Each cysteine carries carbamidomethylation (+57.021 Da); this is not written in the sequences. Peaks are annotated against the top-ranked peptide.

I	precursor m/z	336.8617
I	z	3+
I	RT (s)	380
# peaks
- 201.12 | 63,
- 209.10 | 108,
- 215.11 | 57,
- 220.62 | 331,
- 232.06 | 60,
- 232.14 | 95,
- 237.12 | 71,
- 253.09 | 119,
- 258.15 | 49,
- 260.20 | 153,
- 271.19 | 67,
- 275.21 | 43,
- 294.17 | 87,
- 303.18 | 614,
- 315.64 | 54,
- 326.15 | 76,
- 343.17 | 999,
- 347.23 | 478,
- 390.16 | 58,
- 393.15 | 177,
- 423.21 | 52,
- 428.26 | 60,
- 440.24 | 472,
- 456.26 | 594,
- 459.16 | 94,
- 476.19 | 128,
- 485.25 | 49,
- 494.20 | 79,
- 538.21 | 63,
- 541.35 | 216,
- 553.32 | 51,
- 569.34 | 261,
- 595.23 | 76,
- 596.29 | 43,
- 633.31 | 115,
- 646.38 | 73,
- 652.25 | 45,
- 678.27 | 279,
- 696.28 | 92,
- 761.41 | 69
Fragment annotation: 343.17 is b3 | 303.18 is y3 | 456.26 is b4 | 440.24 is y4 | 220.62 is y4^2+ | 569.34 is b5 | 541.35 is a5 | 209.10 is internal HA | 232.14 is y2 | 326.15 is b3-17 | 428.26 is a4 | 215.11 is y2-17 | 423.21 is y4-17 | 553.32 is y5
Best hit: RADLIHAGR (0.99)
PTMs: none
Precursor error: +0.8 ppm
Source protein: Hemicentin-1-like (LOC113512043, A0A6J1WDH4)
Residues whose order the peaks leave open: R1-D3, G8-R9

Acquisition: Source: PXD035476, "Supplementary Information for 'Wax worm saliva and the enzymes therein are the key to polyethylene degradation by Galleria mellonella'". The material is from Galleria mellonella. Experimental condition: material: saliva; time: larva; medium: beeswax. The digesting enzyme was trypsin. The mass spectrometer was Q Exactive HF.